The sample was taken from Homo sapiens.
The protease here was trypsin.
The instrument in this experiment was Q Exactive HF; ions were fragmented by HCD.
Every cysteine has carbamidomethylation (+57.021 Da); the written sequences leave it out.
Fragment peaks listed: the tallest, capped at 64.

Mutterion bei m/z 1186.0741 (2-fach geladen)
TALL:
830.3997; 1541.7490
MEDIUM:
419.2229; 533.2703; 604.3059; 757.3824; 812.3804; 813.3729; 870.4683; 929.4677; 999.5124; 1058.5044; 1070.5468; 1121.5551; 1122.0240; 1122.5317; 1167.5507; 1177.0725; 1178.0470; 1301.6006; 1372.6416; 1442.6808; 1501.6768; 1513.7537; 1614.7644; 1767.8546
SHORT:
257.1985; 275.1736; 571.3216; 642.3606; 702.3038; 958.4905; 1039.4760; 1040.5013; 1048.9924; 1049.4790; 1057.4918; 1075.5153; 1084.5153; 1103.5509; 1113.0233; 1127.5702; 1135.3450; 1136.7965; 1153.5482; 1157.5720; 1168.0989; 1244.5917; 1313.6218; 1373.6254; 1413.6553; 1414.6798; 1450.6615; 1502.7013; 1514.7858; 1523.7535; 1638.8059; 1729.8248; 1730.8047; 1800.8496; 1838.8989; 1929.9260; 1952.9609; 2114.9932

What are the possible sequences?
KKGQEADLEAGGEEVPEANGSAGK - 99%

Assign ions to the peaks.
ion	m/z
y9	830.40
b15	1541.75
p-H2O^2+	1177.07
y23^2+ 13C	1122.53
b7	757.38
y15	1372.64
b9	999.51
y17	1614.76
y14	1301.60
b10	1070.55
y23^2+	1122.02
b14	1442.68
b12-NH3	1167.55
y10	929.47
y7	604.31
b8	870.47
y16	1501.68
b17	1767.85
y6	533.27
y5	419.22
y11	1058.50
y9-NH3	813.37
a15	1513.75
y9-H2O	812.38
b13	1313.62
b11	1127.57
y19	1800.85
b23^2+	1113.02
b18	1838.90
b5	571.32
b15-H2O	1523.75
b6	642.36
b2	257.20
y13	1244.59
b22^2+	1084.52
y3	275.17
b21^2+	1048.99
b22-H2O^2+	1075.52
a14	1414.68
b16	1638.81
y11-H2O	1040.50
y22-NH3^2+	1049.48

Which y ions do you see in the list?
y3, y5, y6, y7, y9, y10, y11, y13, y14, y15, y16, y17, y19 and y23.

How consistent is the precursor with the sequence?
Compared with the calculated m/z (1186.0722), the error amounts to +1.6 ppm.

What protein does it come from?
Cell growth-regulating nucleolar protein (LYAR, Q9NX58), residues 224 to 247.